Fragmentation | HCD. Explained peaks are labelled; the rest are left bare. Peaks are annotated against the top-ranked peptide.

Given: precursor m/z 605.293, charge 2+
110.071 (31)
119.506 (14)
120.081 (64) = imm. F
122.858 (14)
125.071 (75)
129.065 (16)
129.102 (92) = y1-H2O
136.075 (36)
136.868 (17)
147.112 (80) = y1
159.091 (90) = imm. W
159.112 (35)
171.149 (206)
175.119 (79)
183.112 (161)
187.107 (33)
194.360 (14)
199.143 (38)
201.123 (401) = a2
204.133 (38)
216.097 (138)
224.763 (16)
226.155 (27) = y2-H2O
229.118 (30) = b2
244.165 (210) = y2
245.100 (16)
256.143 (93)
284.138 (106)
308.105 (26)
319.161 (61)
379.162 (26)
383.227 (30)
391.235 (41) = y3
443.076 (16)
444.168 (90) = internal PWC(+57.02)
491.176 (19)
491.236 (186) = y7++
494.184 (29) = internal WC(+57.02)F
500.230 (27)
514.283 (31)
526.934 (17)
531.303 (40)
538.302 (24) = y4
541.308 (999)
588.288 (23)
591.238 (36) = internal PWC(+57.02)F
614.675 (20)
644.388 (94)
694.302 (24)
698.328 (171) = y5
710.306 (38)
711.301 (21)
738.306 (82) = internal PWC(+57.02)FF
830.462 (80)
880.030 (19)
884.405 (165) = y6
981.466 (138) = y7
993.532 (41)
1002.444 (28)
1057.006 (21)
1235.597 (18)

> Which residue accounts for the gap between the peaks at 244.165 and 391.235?
It works out to 147.070, which fits phenylalanine (F) (residue mass 147.068).

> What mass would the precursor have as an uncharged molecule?
1208.571 Da, obtained as 2 × (m/z − 1.00728).

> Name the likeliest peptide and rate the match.
EVPWC(+57.02)FFPK
How sure: 99%

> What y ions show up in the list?
y1, y2, y3, y4, y5, y6 and y7.

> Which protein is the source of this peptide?
Trefoil factor 2 (TFF2, Q03403), residues 114 to 122.